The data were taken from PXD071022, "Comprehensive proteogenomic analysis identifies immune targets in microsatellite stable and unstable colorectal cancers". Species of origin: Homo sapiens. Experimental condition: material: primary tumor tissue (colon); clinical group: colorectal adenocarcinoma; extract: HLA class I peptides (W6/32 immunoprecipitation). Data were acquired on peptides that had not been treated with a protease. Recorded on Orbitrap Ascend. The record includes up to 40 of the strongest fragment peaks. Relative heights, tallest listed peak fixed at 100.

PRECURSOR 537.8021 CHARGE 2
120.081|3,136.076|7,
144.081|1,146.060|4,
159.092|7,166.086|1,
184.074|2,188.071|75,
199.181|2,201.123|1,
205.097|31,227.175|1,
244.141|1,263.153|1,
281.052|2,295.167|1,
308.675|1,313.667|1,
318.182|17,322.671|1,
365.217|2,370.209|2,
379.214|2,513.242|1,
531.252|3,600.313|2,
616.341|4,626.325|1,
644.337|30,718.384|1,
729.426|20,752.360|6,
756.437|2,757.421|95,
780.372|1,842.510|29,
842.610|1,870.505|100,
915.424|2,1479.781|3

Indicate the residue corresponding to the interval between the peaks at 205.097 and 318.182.
The residue mass of leucine or isoleucine (L/I) is 113.084, which matches the gap of 113.085.

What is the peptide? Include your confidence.
SRDATLLLW, probability 0.99

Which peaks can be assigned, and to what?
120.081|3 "?",136.076|7 "?",
144.081|1 "?",146.060|4 "?",
159.092|7 "imm(W)",166.086|1 "?",
184.074|2 "?",188.071|75 "?",
199.181|2 "internal-LL-CO",201.123|1 "?",
205.097|31 "y1",227.175|1 "internal-LL",
244.141|1 "b2",263.153|1 "?",
281.052|2 "?",295.167|1 "?",
308.675|1 "?",313.667|1 "b6-H2O++",
318.182|17 "y2",322.671|1 "b6++",
365.217|2 "?",370.209|2 "b7-H2O++",
379.214|2 "b7++",513.242|1 "b5-H2O",
531.252|3 "b5",600.313|2 "?",
616.341|4 "a6",626.325|1 "b6-H2O",
644.337|30 "b6",718.384|1 "?",
729.426|20 "a7",752.360|6 "?",
756.437|2 "?",757.421|95 "b7",
780.372|1 "?",842.510|29 "a8",
842.610|1 "?",870.505|100 "b8",
915.424|2 "?",1479.781|3 "?"

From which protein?
Neurobeachin (NBEA, Q8NFP9), residues 2743 to 2751; the same sequence is also encoded elsewhere (other genes: 1).

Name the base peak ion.
What appears at m/z 870.505 is b8, namely the first 8 residues (SRDATLLL), charge 1+.